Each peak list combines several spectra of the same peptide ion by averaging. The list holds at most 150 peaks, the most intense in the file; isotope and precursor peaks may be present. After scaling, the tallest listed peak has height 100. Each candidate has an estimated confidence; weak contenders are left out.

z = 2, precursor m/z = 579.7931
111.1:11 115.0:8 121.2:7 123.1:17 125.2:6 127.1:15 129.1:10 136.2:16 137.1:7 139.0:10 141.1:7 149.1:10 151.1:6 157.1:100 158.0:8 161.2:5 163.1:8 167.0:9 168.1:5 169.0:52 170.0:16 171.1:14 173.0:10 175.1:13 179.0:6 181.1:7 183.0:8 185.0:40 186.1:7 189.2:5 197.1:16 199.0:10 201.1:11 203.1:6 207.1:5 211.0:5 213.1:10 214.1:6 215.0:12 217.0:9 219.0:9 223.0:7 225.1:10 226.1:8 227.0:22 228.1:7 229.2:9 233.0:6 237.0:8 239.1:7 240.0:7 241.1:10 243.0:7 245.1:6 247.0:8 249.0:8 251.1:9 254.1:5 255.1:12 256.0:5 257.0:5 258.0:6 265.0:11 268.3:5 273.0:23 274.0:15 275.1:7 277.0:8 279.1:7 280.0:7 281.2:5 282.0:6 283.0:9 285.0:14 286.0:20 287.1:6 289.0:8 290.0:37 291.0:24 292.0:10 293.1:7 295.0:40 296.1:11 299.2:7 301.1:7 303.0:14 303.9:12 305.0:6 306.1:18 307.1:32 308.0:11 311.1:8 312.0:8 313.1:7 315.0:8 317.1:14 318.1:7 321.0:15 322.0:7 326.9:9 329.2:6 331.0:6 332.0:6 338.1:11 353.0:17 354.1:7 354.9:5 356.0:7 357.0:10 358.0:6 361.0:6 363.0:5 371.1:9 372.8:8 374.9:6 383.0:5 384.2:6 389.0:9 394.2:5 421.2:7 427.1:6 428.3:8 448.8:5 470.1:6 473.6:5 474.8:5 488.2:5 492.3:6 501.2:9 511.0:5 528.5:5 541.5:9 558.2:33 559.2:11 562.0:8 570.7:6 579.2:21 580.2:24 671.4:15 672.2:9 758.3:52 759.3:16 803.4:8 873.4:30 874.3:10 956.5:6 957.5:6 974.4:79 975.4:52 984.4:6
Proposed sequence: AITDSLGYYR
Confidence: 0.99
Could also be: none in contention
Molecular formula: C52H79N13O17; Share of listed intensity explained: 30%; Bond coverage: 8 of 9
Explained peaks: 157.1: a2 | 974.4: y8 | 758.3: y6 | 975.4: y8 M+1 | 185.0: b2 | 558.2: y4 | 873.4: y7 | 286.0: b3 | 759.3: y6 M+1 | 671.4: y5 | 175.1: y1 | 559.2: y4 M+1 | 338.1: y2 | 874.3: y7 M+1 | 501.2: y3 | 167.0: b2-H2O | 672.2: y5 M+1 | 803.4: b8-H2O | 470.1: b5-H2O | 984.4: b9 | 488.2: b5

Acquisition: The sample derives from Zea mays. How were the ions fragmented? By HCD. Expect fragment mass errors of up to 0.5 m/z.